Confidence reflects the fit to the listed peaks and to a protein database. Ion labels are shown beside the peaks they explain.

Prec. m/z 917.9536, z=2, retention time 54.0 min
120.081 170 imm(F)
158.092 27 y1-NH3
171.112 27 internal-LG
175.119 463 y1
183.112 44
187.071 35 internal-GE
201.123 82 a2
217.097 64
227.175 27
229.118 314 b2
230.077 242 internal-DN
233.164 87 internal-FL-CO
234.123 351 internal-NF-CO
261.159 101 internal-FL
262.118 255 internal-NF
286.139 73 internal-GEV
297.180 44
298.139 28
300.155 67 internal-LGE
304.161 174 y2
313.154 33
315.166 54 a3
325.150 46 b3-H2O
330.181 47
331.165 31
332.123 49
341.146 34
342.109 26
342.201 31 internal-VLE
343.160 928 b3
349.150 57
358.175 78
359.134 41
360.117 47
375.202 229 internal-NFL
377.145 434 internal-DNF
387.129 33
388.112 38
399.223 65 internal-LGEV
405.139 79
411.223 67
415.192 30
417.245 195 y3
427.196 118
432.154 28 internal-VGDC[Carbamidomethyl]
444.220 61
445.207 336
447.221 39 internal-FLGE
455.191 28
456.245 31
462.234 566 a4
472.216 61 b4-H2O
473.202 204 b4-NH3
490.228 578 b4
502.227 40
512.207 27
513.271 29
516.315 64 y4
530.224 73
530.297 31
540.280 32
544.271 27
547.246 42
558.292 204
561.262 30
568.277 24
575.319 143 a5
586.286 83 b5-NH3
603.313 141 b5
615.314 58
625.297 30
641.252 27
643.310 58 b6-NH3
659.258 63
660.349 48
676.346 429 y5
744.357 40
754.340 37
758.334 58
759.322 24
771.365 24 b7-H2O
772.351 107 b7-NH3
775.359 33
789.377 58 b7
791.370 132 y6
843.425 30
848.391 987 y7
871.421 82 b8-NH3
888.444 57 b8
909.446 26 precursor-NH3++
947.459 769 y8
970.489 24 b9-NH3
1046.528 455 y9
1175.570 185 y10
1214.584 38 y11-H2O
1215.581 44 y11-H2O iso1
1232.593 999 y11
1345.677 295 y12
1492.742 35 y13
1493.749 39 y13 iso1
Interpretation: LDNFLGEVVGDC[Carbamidomethyl]VLER
Match confidence: confident, 99%
Lower-ranked matches: none close
Calculated mass: 1833.8931 Da
Precursor error: -0.2 ppm
Backbone bonds with an ion: 14 of 15
Protein: Prolyl hydroxylase EGLN3 (EGLN3, Q9H6Z9)
Protein's organism: Homo sapiens
Order not shown by the fragments: L1-D2

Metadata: The sample originates from Homo sapiens. Sample conditions: strain: HEK293T; medium: DMEM with 10% fetal calf serum and 2 mM glutamine; method: Q Exactive, HCD, label-free. Precursor fragmentation: HCD.